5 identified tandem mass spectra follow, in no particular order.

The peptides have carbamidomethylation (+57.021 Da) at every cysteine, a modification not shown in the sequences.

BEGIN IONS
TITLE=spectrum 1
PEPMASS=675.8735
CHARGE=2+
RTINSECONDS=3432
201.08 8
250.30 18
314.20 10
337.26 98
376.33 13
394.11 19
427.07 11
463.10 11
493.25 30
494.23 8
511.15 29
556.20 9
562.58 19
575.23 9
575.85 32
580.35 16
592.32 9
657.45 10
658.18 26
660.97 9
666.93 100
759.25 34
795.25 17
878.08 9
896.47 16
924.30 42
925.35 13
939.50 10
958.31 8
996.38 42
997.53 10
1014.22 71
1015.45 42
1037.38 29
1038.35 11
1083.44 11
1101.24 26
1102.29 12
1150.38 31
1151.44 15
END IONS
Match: TVIIEQSWGSPK(+6) 99%
Monoisotopic mass: 1349.7286 Da; Bonds covered: 8 of 11
Fragment annotation:
b2	201.08
b3	314.20
y3	337.26
y4	394.11
b4	427.07
b5	556.20
y10 2+	575.85
y5	580.35
p-H2O 2+	666.93
y7	795.25
y8	924.30
y8 iso1	925.35
b8-H2O	939.50
b9-H2O	996.38
b9-H2O iso1	997.53
b9	1014.22
y9	1037.38
y9 iso1	1038.35
b10-H2O	1083.44
b10	1101.24
b10 iso1	1102.29
y10	1150.38
y10 iso1	1151.44

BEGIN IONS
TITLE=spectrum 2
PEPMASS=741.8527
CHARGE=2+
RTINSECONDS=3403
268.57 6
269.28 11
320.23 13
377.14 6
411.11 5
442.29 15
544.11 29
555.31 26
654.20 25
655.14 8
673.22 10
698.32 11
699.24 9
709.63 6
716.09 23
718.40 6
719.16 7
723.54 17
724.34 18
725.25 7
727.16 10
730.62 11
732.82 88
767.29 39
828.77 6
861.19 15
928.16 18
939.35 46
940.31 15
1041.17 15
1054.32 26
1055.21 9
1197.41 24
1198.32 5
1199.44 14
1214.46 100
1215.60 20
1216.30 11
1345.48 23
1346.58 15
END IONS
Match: HMCDGDIVIFNR(+6) 99%
Monoisotopic mass: 1481.6851 Da; Bonds covered: 8 of 11
Fragment annotation:
b3-H2O	411.11
b4	544.11
y4	555.31
y5	654.20
y5 iso1	655.14
y11 2+	673.22
b6	716.09
p-H2O 2+	732.82
y6	767.29
b8	928.16
y8	939.35
y8 iso1	940.31
b9	1041.17
y9	1054.32
y9 iso1	1055.21
y10-NH3	1197.41
y10-NH3 iso1	1198.32
y10	1214.46
y10 iso1	1215.60
y11	1345.48
y11 iso1	1346.58

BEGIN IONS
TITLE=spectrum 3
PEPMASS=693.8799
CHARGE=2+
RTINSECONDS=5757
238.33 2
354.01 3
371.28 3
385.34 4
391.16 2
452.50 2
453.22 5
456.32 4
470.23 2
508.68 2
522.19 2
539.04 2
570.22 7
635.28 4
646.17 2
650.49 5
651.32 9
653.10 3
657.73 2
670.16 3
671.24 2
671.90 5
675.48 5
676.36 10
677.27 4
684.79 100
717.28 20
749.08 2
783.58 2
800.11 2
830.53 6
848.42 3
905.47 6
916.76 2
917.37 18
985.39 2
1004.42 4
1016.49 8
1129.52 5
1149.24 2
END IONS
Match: QEIVSLFNAFGR(+6) 99%
Monoisotopic mass: 1385.7399 Da; Bonds covered: 8 of 11
Fragment annotation:
b3-NH3	354.01
b3	371.28
y3	385.34
b4-NH3	453.22
y4	456.32
b4	470.23
y5	570.22
b6	670.16
p-H2O 2+	684.79
y6	717.28
y7	830.53
y8	917.37
b9-NH3	985.39
y9	1016.49
y10	1129.52

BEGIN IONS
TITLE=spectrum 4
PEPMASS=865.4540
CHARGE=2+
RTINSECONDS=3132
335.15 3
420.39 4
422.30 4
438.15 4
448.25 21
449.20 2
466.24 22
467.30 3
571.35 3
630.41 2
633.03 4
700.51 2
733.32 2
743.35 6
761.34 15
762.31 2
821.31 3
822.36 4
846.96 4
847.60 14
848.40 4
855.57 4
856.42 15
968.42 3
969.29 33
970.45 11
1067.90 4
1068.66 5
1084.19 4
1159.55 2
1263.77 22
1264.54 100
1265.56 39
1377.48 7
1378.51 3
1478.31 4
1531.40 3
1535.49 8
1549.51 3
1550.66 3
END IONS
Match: HGGTIPVVPTAEFQDR(+6) 99%
Monoisotopic mass: 1728.8891 Da; Bonds covered: 6 of 15
Fragment annotation:
b4-H2O	335.15
a5	438.15
b5-H2O	448.25
b5-H2O iso1	449.20
b5	466.24
b5 iso1	467.30
y11 2+	633.03
a8	733.32
b8-H2O	743.35
b8	761.34
b8 iso1	762.31
p-H2O 2+	856.42
y8	969.29
y8 iso1	970.45
b12	1159.55
y11	1264.54
y11 iso1	1265.56
y12	1377.48
y12 iso1	1378.51
y14	1535.49
b15	1549.51
b15 iso1	1550.66

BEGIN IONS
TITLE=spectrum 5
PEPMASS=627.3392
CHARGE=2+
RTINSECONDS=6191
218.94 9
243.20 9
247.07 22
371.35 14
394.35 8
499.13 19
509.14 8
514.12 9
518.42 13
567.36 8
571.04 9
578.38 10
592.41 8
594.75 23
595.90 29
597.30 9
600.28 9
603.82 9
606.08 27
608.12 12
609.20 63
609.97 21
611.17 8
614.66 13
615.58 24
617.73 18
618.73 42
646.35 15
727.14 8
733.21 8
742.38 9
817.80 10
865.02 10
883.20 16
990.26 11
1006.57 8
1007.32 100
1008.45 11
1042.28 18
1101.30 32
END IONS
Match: FVFDVFQFAK(+6) 99%
Monoisotopic mass: 1252.6588 Da; Bonds covered: 6 of 9
Fragment annotation:
a2	218.94
b2	247.07
y4	499.13
b4	509.14
b5	608.12
y5	646.35
b7	883.20
y8-NH3	990.26
y8	1007.32
y8 iso1	1008.45
b9	1101.30

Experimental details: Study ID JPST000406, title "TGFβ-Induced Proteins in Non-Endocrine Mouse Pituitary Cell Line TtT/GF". Taxon: Mus musculus. Peptides were produced with trypsin as the protease. The instrument in this experiment was LTQ Orbitrap. The fragment scans are low resolution (about ±0.5 m/z).